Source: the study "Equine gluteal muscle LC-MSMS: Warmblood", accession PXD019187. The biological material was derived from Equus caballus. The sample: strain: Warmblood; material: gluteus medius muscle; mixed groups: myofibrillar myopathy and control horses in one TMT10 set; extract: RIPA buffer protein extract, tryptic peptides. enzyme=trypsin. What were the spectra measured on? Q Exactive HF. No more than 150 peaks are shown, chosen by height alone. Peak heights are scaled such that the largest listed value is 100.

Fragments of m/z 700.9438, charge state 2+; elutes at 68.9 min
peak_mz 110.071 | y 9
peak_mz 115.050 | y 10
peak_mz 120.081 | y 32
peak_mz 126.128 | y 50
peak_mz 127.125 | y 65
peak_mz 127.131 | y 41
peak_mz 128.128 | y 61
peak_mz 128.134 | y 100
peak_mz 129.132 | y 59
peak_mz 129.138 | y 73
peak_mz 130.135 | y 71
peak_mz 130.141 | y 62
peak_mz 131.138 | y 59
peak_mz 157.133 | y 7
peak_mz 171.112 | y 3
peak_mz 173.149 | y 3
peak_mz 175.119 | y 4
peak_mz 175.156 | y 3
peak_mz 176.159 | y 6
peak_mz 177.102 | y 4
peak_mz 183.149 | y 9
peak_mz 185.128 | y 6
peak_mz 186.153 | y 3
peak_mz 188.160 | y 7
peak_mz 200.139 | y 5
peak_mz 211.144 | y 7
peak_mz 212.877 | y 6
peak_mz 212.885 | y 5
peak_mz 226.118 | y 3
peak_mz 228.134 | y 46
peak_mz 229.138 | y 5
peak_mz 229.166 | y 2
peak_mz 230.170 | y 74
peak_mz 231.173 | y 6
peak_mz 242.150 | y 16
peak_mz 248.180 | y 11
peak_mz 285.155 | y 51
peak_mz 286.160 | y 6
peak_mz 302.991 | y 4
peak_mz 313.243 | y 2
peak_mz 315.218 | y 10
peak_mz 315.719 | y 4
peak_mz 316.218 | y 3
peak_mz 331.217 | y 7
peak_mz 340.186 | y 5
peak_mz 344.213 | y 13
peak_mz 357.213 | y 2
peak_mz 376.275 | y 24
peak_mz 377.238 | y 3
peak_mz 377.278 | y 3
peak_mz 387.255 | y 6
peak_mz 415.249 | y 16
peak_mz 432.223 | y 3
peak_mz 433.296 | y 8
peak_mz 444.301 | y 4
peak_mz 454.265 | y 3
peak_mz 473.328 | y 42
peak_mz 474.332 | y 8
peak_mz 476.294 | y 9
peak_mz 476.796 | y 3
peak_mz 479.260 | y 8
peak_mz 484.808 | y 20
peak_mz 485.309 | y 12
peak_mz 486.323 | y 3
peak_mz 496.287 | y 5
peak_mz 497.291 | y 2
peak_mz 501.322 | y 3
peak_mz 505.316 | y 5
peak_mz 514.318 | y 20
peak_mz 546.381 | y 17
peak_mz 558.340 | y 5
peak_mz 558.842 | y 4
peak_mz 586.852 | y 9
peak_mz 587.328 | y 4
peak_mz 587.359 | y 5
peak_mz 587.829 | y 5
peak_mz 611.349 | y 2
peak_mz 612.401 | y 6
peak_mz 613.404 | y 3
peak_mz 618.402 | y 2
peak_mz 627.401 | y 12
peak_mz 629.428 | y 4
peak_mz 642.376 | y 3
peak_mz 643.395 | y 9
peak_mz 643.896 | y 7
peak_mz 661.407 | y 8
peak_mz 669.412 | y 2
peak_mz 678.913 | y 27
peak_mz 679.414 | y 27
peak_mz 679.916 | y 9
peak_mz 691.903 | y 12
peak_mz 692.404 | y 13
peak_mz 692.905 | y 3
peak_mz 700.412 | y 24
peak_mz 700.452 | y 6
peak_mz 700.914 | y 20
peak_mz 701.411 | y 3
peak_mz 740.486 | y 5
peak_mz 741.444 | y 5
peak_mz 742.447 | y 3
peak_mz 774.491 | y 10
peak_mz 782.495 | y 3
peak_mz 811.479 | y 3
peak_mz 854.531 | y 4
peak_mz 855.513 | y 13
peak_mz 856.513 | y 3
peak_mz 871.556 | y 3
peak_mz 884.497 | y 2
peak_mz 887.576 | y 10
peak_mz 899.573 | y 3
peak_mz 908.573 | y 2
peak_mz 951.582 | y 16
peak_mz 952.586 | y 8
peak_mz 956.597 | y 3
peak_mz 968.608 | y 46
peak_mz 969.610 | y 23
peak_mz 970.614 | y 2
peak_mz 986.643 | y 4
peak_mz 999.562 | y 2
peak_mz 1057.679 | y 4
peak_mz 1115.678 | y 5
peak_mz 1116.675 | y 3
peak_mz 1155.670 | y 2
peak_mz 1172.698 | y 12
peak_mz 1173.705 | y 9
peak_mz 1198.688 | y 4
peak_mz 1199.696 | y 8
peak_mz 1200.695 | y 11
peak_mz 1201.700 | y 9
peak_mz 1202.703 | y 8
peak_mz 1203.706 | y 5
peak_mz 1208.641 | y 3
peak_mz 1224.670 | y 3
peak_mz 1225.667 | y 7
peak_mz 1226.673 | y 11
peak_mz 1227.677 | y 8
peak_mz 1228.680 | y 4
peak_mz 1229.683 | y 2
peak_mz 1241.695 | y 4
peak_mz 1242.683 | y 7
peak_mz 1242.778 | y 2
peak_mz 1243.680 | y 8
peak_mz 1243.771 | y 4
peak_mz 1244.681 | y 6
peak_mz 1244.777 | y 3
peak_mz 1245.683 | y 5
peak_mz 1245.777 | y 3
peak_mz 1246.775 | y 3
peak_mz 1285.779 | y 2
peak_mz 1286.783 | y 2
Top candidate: (+229.16)-NAVILDLGK(+229.16)
Confidence: 99%
Formula: C58[13C]8H115N13[15N]2O17
Mass error: -5.3 ppm
Explained intensity: 49%
Backbone bonds with an ion: 8 of 8
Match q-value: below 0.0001
Protein: Myopalladin (MYPN, F7CVQ7)
Protein positions: 879-887
Taxon: Equus caballus
Neutral mass: 1399.873 Da
Stretches of unproven order: none
Peak labels: 126.128 -> tag reporter, 127.125 -> tag reporter, 127.131 -> tag reporter, 128.128 -> tag reporter, 128.134 -> tag reporter, 129.132 -> tag reporter, 129.138 -> tag reporter, 130.135 -> tag reporter, 130.141 -> tag reporter, 131.138 -> tag reporter, 230.170 -> intact tag, 231.173 -> intact tag 13C, 344.213 -> b1, 376.275 -> y1, 377.278 -> y1 13C, 387.255 -> a2, 415.249 -> b2, 433.296 -> y2, 486.323 -> a3, 514.318 -> b3, 546.381 -> y3, 627.401 -> b4, 643.395 -> y4-H2O, 661.407 -> y4, 740.486 -> b5, 774.491 -> y5, 855.513 -> b6, 856.513 -> b6 13C, 887.576 -> y6, 986.643 -> y7, 1057.679 -> y8